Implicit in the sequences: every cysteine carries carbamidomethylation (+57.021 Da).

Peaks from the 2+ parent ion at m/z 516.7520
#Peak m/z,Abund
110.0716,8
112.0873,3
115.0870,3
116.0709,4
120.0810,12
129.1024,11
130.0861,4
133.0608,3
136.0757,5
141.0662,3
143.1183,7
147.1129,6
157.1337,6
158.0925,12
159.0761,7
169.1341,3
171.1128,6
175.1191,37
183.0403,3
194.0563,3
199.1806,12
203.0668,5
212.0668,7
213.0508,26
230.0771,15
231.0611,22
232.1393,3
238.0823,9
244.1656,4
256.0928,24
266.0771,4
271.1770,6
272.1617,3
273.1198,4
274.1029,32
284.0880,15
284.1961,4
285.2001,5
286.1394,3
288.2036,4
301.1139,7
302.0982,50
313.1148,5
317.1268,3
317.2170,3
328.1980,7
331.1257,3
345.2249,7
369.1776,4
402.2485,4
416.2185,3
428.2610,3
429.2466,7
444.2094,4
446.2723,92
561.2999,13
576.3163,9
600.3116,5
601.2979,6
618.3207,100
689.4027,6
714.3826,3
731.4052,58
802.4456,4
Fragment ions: Imm-R-NH3 (112.0873); y1-H2O (129.1024); y1-NH3 (130.0861); int(LG-CO) (143.1183); y1 (147.1129); int(LG) (171.1128); a2 (203.0668); b2-H2O (213.0508); b2 (231.0611); a3 (274.1029); b3-H2O (284.0880); b3 (302.0982); y4 (561.2999); y5-H2O (600.3116); y5-NH3 (601.2979); y5 (618.3207); y6-NH3 (714.3826); y6 (731.4052); y7 (802.4456)
Best match: DDALGEERK (prob. 0.99)
Mods: none | Formula: C41H69N13O18 | Calculated monoisotopic mass: 1031.4884 Da | Share of listed intensity explained: 50% | Bonds covered: 5 of 8 | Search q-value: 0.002 | From protein: Cyclin-dependent kinase-like 2 (Cdkl2, Q9QUK0) | Position in protein: 327-335 | Measured neutral mass: 1031.489 Da

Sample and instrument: Sample origin: Mus musculus. Digested with trypsin. Acquisition: HCD on Q Exactive HF.